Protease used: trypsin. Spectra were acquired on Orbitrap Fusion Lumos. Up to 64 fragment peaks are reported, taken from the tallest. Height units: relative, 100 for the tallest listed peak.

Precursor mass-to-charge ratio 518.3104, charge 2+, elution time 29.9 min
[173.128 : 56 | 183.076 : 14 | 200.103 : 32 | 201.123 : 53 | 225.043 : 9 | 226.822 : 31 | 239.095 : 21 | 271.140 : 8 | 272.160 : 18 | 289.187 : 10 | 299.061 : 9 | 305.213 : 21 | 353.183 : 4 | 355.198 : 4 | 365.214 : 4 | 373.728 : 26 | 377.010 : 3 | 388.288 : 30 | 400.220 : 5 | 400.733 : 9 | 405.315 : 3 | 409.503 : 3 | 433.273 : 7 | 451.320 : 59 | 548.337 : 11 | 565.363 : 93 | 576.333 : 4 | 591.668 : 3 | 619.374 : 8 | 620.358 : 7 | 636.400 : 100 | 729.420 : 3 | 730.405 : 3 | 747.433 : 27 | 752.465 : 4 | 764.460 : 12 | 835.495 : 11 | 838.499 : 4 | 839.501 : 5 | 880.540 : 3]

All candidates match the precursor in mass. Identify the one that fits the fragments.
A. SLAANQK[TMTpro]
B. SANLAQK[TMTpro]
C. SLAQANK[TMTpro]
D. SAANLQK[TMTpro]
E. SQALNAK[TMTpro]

Choice C (SLAQANK[TMTpro]).

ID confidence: almost certain
Assignments:
- 451.320: y(1)+
- 565.363: y(2)+
- 636.400: y(3)+
- 764.460: y(4)+
- 835.495: y(5)+
- 201.123: b(2)+
- 272.160: b(3)+
- 400.220: b(4)+
- 548.337: y(2)-NH3+
- 619.374: y(3)-NH3+
- 747.433: y(4)-NH3+
- 173.128: a(2)+
- 200.103: int(AQ)
- 271.140: int(AQA)
- 305.213: whole tag